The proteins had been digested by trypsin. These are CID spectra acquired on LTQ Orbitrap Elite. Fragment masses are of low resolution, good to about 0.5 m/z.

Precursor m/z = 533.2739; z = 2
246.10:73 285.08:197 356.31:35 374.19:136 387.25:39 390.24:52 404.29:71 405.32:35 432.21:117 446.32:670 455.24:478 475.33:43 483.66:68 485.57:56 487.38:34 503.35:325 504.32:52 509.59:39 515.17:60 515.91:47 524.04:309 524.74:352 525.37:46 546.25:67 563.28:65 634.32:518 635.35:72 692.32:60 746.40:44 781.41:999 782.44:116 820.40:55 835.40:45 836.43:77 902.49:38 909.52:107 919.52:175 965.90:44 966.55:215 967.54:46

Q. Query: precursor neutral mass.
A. It is 1064.533 Da, since (m/z − 1.00728) × 2 gives that value.

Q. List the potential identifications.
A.
1) VGQFMEQVK	high, 99%

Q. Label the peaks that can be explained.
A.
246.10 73 y2
285.08 197 b3
356.31 35 y3-H2O
374.19 136 y3
387.25 39 none
390.24 52 none
404.29 71 a4
405.32 35 none
432.21 117 b4
446.32 670 y7-H2O²⁺
455.24 478 y7²⁺
475.33 43 none
483.66 68 none
485.57 56 none
487.38 34 none
503.35 325 y4
504.32 52 y4 isotope
509.59 39 none
515.17 60 none
515.91 47 none
524.04 309 none
524.74 352 precursor-H2O²⁺
525.37 46 none
546.25 67 b5-NH3
563.28 65 b5
634.32 518 y5
635.35 72 y5 isotope
692.32 60 b6
746.40 44 none
781.41 999 y6
782.44 116 y6 isotope
820.40 55 b7
835.40 45 none
836.43 77 none
902.49 38 b8-NH3
909.52 107 y7
919.52 175 b8
965.90 44 none
966.55 215 y8
967.54 46 y8 isotope

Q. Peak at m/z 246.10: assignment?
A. The peak at m/z 246.10 comes from y2, that is, the last 2 residues (VK), charge 1+.

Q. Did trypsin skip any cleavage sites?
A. Missed cleavages: none.